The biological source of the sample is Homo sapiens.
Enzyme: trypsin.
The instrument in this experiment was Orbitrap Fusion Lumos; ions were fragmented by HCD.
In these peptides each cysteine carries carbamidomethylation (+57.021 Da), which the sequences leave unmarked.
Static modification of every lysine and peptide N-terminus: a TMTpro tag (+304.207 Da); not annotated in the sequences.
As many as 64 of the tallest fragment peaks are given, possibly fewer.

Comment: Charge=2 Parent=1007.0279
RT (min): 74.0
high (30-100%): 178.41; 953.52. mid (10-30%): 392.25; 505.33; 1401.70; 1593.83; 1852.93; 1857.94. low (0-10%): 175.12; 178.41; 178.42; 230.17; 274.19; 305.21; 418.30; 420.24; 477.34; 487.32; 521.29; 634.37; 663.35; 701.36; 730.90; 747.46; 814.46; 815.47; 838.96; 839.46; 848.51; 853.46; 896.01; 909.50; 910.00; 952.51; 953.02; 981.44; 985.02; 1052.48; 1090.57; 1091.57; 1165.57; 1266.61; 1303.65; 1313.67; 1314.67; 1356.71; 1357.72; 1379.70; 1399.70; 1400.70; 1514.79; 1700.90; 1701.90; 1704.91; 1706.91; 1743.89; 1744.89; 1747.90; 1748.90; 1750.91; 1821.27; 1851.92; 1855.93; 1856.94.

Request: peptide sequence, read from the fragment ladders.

The 2+ precursor ion, m/z 1007.0279, has neutral mass 2012.041 Da.

y series, read from the C-terminus, beginning at water plus a proton (19.018):
y1 175.12: +156.10 = R
y2 274.19: +99.07 = V
y? 663.35: +389.16 = residues left unassigned
y? 981.44: +318.09 = residues left unassigned
y? 1052.48: +71.04 = A
y? 1165.57: +113.09 = L/I
y? 1266.61: +101.04 = T
y? 1379.70: +113.09 = L/I
y? 1593.83: +214.13 = a gap, perhaps L/I + T
MH+ - last y ion: 419.22 = D with the terminal +304.21

b ions, from the N-terminus, starting at a proton (1.007):
b1 420.24: +419.23 = D with the terminal +304.21
b2 521.29: +101.05 = T
b3 634.37: +113.08 = L/I
b4 747.46: +113.09 = L/I
b5 848.51: +101.05 = T

That gives DTLLTLA[318.09 Da][389.16 Da]VR; these steps do not settle the rest. L = Leu or Ile.

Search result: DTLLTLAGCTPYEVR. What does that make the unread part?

The gap of 318.09 is GC(cam)T, calculated 318.100.
The gap of 389.16 is PYE, calculated 389.159.
Calculated mass 2012.057 Da; observed 2012.041 Da.

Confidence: highly likely
Explained peaks: y1 at 175.12 | y2 at 274.19 | tag ion at 305.21 | a1 at 392.25 | b1 at 420.24 | b2 at 521.29 | b3 at 634.37 | y5 at 663.35 | b4 at 747.46 | b5 at 848.51 | y8 at 981.44 | y9 at 1052.48 | y10 at 1165.57 | y11 at 1266.61 | y12 at 1379.70 | y14 at 1593.83